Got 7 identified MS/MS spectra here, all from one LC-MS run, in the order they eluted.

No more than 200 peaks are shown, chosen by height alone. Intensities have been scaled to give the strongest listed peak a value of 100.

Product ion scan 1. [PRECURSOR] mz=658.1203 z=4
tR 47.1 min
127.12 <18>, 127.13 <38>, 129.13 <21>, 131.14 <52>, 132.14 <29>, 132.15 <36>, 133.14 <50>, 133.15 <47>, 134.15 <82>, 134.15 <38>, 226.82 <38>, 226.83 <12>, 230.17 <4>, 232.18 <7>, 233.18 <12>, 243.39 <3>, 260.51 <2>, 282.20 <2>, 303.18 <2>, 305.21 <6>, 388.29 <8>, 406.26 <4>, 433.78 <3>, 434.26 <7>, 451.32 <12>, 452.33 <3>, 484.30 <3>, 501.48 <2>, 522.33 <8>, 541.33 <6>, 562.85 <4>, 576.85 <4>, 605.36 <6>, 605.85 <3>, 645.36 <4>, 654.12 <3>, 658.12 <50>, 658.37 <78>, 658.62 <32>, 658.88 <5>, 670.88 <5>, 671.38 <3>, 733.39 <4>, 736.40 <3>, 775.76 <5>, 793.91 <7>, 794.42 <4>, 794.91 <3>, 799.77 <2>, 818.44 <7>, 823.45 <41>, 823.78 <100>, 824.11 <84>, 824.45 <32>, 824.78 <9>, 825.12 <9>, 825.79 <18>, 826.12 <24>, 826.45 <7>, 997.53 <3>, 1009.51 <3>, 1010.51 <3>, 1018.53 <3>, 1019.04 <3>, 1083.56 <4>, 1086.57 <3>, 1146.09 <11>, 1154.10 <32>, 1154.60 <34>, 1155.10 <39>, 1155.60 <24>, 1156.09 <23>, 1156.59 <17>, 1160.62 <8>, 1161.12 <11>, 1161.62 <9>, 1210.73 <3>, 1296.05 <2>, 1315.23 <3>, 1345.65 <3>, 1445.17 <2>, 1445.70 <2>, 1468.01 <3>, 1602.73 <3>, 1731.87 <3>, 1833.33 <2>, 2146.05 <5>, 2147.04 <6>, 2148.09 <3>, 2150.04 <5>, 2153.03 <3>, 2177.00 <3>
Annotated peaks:
* 127.12 = reporter ion
* 127.13 = reporter ion
* 129.13 = reporter ion
* 131.14 = reporter ion
* 132.14 = reporter ion
* 132.15 = reporter ion
* 133.14 = reporter ion
* 133.15 = reporter ion
* 134.15 = reporter ion
* 134.15 = reporter ion
* 305.21 = cleaved tag
* 406.26 = a1+
* 433.78 = b2++
* 434.26 = b1+
* 451.32 = y1+
* 452.33 = y1+ isotope
* 484.30 = b3++
* 522.33 = y3++
* 541.33 = b4++
* 576.85 = b5++
* 605.36 = b6++
* 645.36 = y5++
* 658.12 = precursor++++
* 658.37 = precursor++++ isotope
* 658.62 = precursor++++ 2nd isotope
* 670.88 = b7++
* 671.38 = b7++ isotope
* 736.40 = b8++
* 793.91 = b9++
* 794.42 = b9++ isotope
* 1315.23 = precursor++
Best match: [TMTpro]-EK[TMTpro]TNAGMMDC[Carbamidomethyl]K[TMTpro]K[TMTpro]
Chance of being right: 0.99
Precursor error: -0.9 ppm
Intensity explained: 48%
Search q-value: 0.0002
Precursor neutral mass: 2628.452 Da
Order taken from the database: C10-K11

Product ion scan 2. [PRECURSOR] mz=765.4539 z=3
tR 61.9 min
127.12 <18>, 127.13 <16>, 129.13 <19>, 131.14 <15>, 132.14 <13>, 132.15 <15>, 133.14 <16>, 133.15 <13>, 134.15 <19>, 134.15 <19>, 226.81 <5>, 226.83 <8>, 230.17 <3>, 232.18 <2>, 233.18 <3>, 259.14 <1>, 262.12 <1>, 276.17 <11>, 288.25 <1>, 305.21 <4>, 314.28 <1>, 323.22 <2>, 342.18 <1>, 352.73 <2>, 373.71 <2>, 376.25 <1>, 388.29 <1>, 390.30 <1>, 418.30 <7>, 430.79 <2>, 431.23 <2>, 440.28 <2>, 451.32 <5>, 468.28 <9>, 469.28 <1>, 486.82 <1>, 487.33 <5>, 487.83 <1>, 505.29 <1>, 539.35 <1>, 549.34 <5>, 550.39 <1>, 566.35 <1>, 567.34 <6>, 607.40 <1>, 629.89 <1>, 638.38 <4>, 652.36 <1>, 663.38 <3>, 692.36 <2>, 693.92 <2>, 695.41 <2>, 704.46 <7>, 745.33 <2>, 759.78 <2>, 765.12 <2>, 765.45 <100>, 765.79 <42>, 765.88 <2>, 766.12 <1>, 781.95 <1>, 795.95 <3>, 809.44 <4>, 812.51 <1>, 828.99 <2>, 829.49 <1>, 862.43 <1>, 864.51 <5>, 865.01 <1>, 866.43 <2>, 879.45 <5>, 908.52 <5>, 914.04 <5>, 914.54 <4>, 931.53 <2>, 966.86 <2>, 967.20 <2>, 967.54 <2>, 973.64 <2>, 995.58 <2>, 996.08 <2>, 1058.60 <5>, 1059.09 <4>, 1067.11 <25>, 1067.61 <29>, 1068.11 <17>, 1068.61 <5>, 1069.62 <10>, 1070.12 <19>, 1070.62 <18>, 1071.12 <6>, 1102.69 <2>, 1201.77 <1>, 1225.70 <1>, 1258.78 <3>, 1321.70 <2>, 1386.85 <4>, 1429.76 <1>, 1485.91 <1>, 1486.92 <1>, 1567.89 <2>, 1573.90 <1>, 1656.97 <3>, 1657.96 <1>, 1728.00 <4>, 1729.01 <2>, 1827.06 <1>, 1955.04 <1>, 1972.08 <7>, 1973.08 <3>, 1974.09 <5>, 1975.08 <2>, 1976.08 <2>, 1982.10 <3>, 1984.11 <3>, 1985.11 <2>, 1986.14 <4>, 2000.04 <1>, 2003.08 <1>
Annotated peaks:
* 127.12 = reporter ion
* 127.13 = reporter ion
* 129.13 = reporter ion
* 131.14 = reporter ion
* 132.14 = reporter ion
* 132.15 = reporter ion
* 133.14 = reporter ion
* 133.15 = reporter ion
* 134.15 = reporter ion
* 134.15 = reporter ion
* 305.21 = cleaved tag
* 342.18 = int(NVQ)
* 352.73 = y4++
* 430.79 = y5++
* 440.28 = a1+
* 451.32 = y1+
* 468.28 = b1+
* 469.28 = b1+ isotope
* 487.33 = y6++
* 487.83 = y6++ isotope
* 539.35 = a2+
* 549.34 = b2-H2O+
* 550.39 = y2+
* 567.34 = b2+
* 607.40 = y3+
* 629.89 = y9++
* 638.38 = b3+
* 693.92 = y10++
* 695.41 = b4+
* 704.46 = y4+
* 759.78 = precursor-NH3+++
* 765.45 = precursor+++
* 765.79 = precursor+++ isotope
* 766.12 = precursor+++ 2nd isotope
* 795.95 = b12++
* 809.44 = b5+
* 828.99 = y13++
* 829.49 = y13++ isotope
* 864.51 = y14++
* 865.01 = y14++ isotope
* 908.52 = b6+
* 914.04 = y15++
* 914.54 = y15++ isotope
* 973.64 = y6+
* 1102.69 = y7+
* 1201.77 = y8+
* 1258.78 = y9+
* 1321.70 = b10+
* 1386.85 = y10+
* 1485.91 = y11+
* 1486.92 = y11+ isotope
* 1656.97 = y13+
* 1728.00 = y14+
* 1729.01 = y14+ isotope
* 1827.06 = y15+
Best match: [TMTpro]-YVAGNVQGVELRPGVK[TMTpro]
Chance of being right: 0.99
Precursor error: -0.2 ppm
Intensity explained: 62%
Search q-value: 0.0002
Precursor neutral mass: 2293.340 Da
Order taken from the database: none

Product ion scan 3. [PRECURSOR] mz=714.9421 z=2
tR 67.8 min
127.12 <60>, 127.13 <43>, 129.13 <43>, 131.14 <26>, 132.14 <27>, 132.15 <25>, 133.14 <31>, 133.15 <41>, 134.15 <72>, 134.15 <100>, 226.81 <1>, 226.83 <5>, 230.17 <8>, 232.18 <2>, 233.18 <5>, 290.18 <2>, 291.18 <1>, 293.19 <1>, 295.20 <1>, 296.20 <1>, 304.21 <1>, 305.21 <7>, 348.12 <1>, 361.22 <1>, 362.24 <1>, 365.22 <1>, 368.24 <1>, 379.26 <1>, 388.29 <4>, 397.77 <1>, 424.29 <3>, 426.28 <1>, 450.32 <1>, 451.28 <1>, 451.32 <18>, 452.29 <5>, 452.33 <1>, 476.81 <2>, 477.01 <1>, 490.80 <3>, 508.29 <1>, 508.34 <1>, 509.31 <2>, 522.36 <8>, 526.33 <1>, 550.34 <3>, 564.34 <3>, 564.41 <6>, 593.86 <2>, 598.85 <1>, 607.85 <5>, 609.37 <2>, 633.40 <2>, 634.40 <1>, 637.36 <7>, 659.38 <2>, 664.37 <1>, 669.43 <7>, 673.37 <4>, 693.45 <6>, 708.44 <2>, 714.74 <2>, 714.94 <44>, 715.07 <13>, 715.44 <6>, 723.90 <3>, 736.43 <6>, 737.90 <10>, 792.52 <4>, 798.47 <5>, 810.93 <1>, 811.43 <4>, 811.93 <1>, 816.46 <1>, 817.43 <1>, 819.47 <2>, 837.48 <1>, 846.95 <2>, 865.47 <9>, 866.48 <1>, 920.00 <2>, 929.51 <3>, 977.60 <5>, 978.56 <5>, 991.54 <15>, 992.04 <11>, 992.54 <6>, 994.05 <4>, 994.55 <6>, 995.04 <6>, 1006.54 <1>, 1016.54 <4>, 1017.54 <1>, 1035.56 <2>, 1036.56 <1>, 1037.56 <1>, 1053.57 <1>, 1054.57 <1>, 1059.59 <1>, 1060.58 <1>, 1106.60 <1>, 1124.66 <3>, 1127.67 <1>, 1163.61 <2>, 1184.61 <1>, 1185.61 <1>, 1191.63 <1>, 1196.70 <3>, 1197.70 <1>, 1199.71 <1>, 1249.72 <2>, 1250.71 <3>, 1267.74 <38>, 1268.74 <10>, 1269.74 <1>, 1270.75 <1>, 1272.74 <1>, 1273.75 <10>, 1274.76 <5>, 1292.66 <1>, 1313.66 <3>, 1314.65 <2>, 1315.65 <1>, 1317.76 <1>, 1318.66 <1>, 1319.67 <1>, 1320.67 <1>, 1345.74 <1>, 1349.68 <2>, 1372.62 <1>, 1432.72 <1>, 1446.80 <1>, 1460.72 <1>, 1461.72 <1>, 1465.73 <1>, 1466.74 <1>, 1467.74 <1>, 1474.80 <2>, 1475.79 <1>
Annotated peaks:
* 127.12 = reporter ion
* 127.13 = reporter ion
* 129.13 = reporter ion
* 131.14 = reporter ion
* 132.14 = reporter ion
* 132.15 = reporter ion
* 133.14 = reporter ion
* 133.15 = reporter ion
* 134.15 = reporter ion
* 134.15 = reporter ion
* 305.21 = cleaved tag
* 424.29 = a1+
* 451.32 = y1+
* 452.29 = b1+
* 452.33 = y1+ isotope
* 509.31 = b2+
* 564.41 = y2+
* 609.37 = a3+
* 637.36 = b3+
* 693.45 = y3+
* 708.44 = a4+
* 714.94 = precursor++
* 715.44 = precursor++ isotope
* 736.43 = b4+
* 792.52 = y4+
* 837.48 = a5+
* 865.47 = b5+
* 866.48 = b5+ isotope
* 977.60 = y6+
* 978.56 = b6+
Best match: [TMTpro]-FGQVELK[TMTpro]
Chance of being right: 0.99
Precursor error: +4.4 ppm
Intensity explained: 67%
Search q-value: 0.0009
Precursor neutral mass: 1427.870 Da
Order taken from the database: none
Probably co-isolated: [TMTpro]-GK[TMTpro]GEFSMEFAK[TMTpro] (3+), giving y2+ 522.36, y3+ 669.43, y4+ 798.47, y5+ 929.51, y6+ 1016.54, b5+ 1127.67, y7+ 1163.61, y8+ 1292.66, b7+ 1345.74, y9+ 1349.68, b8+ 1474.80

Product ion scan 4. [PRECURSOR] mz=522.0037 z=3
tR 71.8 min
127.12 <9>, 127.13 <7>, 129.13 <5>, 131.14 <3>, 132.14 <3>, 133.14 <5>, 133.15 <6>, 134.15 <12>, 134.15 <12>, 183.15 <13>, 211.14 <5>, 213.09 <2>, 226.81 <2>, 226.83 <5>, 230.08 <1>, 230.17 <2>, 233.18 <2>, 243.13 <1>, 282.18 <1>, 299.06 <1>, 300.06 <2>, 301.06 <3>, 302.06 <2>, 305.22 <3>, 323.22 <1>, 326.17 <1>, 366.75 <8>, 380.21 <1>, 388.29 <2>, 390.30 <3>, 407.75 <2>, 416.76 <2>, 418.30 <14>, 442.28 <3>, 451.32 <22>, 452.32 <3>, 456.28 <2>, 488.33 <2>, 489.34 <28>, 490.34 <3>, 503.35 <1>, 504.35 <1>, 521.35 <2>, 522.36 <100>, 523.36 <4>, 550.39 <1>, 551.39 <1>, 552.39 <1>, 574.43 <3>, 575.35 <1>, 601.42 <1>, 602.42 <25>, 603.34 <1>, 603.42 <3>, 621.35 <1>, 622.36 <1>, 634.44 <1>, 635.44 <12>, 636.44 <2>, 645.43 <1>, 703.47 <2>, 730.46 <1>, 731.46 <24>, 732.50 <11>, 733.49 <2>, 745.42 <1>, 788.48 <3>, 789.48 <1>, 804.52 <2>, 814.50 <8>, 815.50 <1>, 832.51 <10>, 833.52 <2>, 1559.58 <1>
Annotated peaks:
* 127.12 = reporter ion
* 127.13 = reporter ion
* 129.13 = reporter ion
* 131.14 = reporter ion
* 132.14 = reporter ion
* 133.14 = reporter ion
* 133.15 = reporter ion
* 134.15 = reporter ion
* 134.15 = reporter ion
* 183.15 = int(PI-CO)
* 211.14 = int(PI)
* 243.13 = int(IE)
* 282.18 = int(PIA)
* 305.22 = cleaved tag
* 366.75 = y4++
* 390.30 = a1+
* 418.30 = b1+
* 451.32 = y1+
* 452.32 = y1+ isotope
* 489.34 = b2+
* 490.34 = b2+ isotope
* 504.35 = y2-H2O+
* 574.43 = a3+
* 602.42 = b3+
* 603.42 = b3+ isotope
* 635.44 = y3+
* 636.44 = y3+ isotope
* 703.47 = a4+
* 731.46 = b4+
* 732.50 = y4+
* 733.49 = y4+ isotope
* 804.52 = a5+
* 814.50 = b5-H2O+
* 815.50 = b5-H2O+ isotope
* 832.51 = b5+
* 833.52 = b5+ isotope
Best match: [TMTpro]-IAIETPIAK[TMTpro]
Chance of being right: 0.99
Precursor error: -0.0 ppm
Intensity explained: 63%
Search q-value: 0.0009
Precursor neutral mass: 1562.989 Da
Order taken from the database: I7-A8

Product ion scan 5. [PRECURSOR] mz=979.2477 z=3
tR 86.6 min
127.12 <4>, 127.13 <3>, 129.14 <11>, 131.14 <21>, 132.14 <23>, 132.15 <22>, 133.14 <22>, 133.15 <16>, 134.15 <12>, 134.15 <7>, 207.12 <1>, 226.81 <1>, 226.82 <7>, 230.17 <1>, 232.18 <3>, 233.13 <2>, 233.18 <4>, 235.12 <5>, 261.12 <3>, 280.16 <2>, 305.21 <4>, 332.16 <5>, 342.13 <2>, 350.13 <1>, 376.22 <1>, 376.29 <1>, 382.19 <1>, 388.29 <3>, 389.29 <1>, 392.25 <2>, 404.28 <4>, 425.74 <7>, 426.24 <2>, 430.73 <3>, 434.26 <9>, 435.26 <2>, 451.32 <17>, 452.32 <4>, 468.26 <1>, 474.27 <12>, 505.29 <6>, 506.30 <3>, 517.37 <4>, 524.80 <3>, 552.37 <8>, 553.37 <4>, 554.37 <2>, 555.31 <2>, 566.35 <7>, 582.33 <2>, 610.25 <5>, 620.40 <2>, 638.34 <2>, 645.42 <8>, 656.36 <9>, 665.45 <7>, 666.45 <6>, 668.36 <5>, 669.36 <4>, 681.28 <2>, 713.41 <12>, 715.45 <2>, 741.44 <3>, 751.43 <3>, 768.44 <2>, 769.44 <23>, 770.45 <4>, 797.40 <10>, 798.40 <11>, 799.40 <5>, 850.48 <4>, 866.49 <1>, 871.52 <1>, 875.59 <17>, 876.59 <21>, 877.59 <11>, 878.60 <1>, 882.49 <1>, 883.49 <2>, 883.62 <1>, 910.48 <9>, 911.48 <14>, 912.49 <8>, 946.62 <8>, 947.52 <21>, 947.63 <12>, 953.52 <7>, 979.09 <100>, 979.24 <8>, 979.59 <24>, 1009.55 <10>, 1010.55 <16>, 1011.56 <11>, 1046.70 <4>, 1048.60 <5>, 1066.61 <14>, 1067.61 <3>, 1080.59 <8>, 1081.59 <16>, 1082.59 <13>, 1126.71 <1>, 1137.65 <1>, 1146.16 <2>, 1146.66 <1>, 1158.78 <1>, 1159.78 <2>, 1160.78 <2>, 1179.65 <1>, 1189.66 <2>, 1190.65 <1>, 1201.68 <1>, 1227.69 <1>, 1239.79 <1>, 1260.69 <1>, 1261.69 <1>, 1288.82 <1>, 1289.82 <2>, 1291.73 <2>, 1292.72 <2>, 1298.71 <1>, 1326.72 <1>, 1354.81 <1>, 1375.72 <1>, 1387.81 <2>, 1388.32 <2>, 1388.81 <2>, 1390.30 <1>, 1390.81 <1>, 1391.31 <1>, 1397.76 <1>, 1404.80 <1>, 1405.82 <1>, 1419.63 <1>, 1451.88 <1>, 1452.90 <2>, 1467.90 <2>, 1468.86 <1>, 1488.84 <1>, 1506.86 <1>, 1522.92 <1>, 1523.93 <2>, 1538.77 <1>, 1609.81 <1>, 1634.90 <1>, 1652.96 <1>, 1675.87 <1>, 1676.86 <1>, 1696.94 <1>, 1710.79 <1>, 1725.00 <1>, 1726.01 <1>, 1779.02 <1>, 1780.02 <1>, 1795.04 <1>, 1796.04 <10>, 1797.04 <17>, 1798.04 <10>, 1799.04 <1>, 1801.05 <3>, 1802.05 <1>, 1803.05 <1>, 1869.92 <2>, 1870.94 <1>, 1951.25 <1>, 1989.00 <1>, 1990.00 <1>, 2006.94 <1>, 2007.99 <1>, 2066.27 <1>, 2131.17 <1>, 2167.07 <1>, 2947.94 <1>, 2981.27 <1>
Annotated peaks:
* 127.12 = reporter ion
* 127.13 = reporter ion
* 129.14 = reporter ion
* 131.14 = reporter ion
* 132.14 = reporter ion
* 132.15 = reporter ion
* 133.14 = reporter ion
* 133.15 = reporter ion
* 134.15 = reporter ion
* 134.15 = reporter ion
* 305.21 = cleaved tag
* 376.29 = a1+
* 404.28 = b1+
* 451.32 = y1+
* 452.32 = y1+ isotope
* 517.37 = b2+
* 620.40 = y5++
* 645.42 = b3+
* 871.52 = b5+
* 883.62 = y2+
* 1126.71 = y4+
* 1137.65 = y14-NH3++
* 1146.16 = y14++
* 1146.66 = y14++ isotope
* 1201.68 = y15-NH3++
* 1227.69 = b8+
* 1239.79 = y5+
* 1354.81 = y6+
* 1467.90 = y7+
* 1696.94 = b12+
Best match: [TMTpro]-VIQPEDLQQILDLENK[TMTpro]K[TMTpro]
Chance of being right: 0.90
Precursor error: +0.0 ppm
Intensity explained: 22%
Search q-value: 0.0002
Precursor neutral mass: 2934.721 Da
Order taken from the database: P4-E5, D6-Q8, Q9-I10, E14-N15
Probably co-isolated: [TMTpro]-SYTLPSLPYAYDALEPHFDK[TMTpro] (3+), giving b2+ 555.31, y2+ 566.35, b3+ 656.36, y3+ 713.41, b4+ 769.44, y4+ 850.48, b5+ 866.49, y5+ 947.52, b6+ 953.52, b7+ 1066.61, y7+ 1189.66, y8+ 1260.69, b9+ 1326.72, y9+ 1375.72, b10+ 1397.76, y10+ 1538.77, y11+ 1609.81, y13+ 1869.92, b15+ 1989.00

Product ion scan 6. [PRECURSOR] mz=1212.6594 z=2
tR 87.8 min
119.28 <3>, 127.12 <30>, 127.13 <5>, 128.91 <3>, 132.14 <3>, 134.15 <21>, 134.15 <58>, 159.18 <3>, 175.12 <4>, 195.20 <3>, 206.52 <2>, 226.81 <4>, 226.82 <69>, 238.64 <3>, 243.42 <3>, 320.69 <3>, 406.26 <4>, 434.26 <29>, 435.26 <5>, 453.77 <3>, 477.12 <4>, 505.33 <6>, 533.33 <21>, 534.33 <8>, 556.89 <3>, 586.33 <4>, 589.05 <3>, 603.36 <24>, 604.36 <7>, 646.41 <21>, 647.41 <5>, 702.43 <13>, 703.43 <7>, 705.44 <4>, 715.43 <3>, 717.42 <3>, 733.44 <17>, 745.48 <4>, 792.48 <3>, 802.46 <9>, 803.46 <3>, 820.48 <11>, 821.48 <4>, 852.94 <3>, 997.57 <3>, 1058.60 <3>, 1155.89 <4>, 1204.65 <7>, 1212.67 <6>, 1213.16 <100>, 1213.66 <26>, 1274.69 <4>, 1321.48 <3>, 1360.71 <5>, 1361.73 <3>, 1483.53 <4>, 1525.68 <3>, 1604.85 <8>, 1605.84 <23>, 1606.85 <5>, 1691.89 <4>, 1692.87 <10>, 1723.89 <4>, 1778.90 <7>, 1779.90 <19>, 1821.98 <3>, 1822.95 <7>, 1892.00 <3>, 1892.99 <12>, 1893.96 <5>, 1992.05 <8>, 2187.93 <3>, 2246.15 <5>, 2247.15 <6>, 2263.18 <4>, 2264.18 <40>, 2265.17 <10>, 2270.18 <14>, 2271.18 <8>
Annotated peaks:
* 127.12 = reporter ion
* 127.13 = reporter ion
* 132.14 = reporter ion
* 134.15 = reporter ion
* 134.15 = reporter ion
* 175.12 = y1+
* 406.26 = a1+
* 434.26 = b1+
* 435.26 = b1+ isotope
* 505.33 = a2+
* 533.33 = b2+
* 534.33 = b2+ isotope
* 586.33 = y5-NH3+
* 603.36 = y5+
* 604.36 = y5+ isotope
* 646.41 = b3+
* 647.41 = b3+ isotope
* 702.43 = y6+
* 703.43 = y6+ isotope
* 715.43 = b4-H2O+
* 733.44 = b4+
* 792.48 = a5+
* 802.46 = b5-H2O+
* 803.46 = b5-H2O+ isotope
* 820.48 = b5+
* 821.48 = b5+ isotope
* 1058.60 = y9+
* 1212.67 = precursor++
* 1360.71 = y12+
* 1604.85 = y14+
* 1691.89 = y15+
* 1778.90 = y16+
* 1821.98 = b14+
* 1892.00 = y17+
Best match: [TMTpro]-EVLSSPFSSQNLEVPAFIR
Chance of being right: 0.99
Precursor error: +0.9 ppm
Intensity explained: 44%
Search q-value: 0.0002
Precursor neutral mass: 2423.304 Da
Order taken from the database: P6-F7, S8-Q10, N11-E13, P15-I18

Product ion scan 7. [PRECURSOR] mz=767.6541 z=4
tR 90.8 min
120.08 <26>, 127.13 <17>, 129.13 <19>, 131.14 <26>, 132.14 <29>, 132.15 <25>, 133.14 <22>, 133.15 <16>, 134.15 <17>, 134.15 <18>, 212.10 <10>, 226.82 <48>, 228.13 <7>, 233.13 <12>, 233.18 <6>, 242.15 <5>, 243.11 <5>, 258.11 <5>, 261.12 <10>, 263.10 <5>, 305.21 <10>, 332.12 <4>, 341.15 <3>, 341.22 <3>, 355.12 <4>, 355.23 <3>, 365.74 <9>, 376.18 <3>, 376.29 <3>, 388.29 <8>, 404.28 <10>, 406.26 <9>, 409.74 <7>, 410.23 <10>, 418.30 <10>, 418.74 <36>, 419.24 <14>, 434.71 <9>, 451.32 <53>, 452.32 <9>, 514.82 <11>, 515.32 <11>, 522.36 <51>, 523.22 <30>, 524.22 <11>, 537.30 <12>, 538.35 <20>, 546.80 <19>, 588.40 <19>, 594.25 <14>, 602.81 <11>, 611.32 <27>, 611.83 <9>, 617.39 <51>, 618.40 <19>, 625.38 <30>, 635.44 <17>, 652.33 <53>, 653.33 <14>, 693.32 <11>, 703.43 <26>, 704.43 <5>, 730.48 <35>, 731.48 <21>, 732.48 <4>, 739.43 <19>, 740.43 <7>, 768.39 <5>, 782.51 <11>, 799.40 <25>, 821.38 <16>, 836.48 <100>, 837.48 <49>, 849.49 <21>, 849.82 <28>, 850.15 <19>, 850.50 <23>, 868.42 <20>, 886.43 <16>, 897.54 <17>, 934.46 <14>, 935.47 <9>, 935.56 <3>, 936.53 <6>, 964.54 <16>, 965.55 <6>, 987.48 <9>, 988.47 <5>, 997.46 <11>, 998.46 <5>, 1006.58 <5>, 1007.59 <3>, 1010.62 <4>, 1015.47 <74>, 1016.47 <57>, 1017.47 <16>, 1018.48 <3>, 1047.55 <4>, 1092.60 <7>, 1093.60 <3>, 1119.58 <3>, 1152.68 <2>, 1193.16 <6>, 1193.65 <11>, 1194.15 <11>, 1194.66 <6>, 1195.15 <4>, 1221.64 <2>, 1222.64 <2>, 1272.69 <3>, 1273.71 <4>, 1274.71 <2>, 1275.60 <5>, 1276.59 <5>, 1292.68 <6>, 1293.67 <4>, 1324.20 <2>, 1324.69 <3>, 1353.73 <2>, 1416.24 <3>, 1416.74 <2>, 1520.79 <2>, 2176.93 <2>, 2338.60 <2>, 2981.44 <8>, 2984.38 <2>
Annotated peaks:
* 120.08 = imm(F)
* 127.13 = reporter ion
* 129.13 = reporter ion
* 131.14 = reporter ion
* 132.14 = reporter ion
* 132.15 = reporter ion
* 133.14 = reporter ion
* 133.15 = reporter ion
* 134.15 = reporter ion
* 134.15 = reporter ion
* 212.10 = int(PN)
* 228.13 = int(VQ)
* 233.13 = int(PY-CO)
* 242.15 = int(QL)
* 261.12 = int(PY)
* 263.10 = int(DF)
* 305.21 = cleaved tag
* 341.22 = int(VQL)
* 355.23 = int(QLI)
* 406.26 = b1+
* 409.74 = y5-H2O++
* 410.23 = y5-NH3++
* 418.74 = y5++
* 419.24 = y5++ isotope
* 451.32 = y1+
* 452.32 = y1+ isotope
* 523.22 = int(PYFD)
* 524.22 = int(PYFD) isotope
* 537.30 = b2+
* 538.35 = y2+
* 594.25 = int(PYFDA)
* 625.38 = y3+
* 652.33 = b3+
* 653.33 = b3+ isotope
* 693.32 = int(PYFDAV)
* 739.43 = y4+
* 740.43 = y4+ isotope
* 799.40 = b4+
* 836.48 = y5+
* 837.48 = y5+ isotope
* 868.42 = b5-H2O+
* 886.43 = b5+
* 987.48 = a6+
* 988.47 = a6+ isotope
* 997.46 = b6-H2O+
* 998.46 = b6-H2O+ isotope
* 1006.58 = y7+
* 1007.59 = y7+ isotope
* 1015.47 = b6+
* 1016.47 = b6+ isotope
* 1017.47 = b6+ 2nd isotope
* 1018.48 = b6+ 3rd isotope
* 1275.60 = b8+
* 1276.59 = b8+ isotope
Best match: [TMTpro]-TMDFSEPYFDAVQLIAVPNSSK[TMTpro]
Chance of being right: 0.99
Precursor error: +0.1 ppm
Intensity explained: 58%
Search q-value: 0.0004
Precursor neutral mass: 3066.587 Da
Order taken from the database: P7-Y8, F9-I15, A16-V17

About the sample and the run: The sample analysed here came from Bdellovibrio bacteriovorus HD100. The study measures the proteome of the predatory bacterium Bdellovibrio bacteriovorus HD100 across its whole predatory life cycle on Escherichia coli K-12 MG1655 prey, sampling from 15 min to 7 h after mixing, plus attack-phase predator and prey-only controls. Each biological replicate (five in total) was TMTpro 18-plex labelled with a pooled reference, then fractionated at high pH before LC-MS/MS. Sample conditions: strain: HD100 and K-12 MG1655; material: cell pellet; genotype: wild type; medium: Ca/HEPES buffer. Enzymatic digestion was performed using trypsin. MS instrument: Orbitrap Fusion Lumos.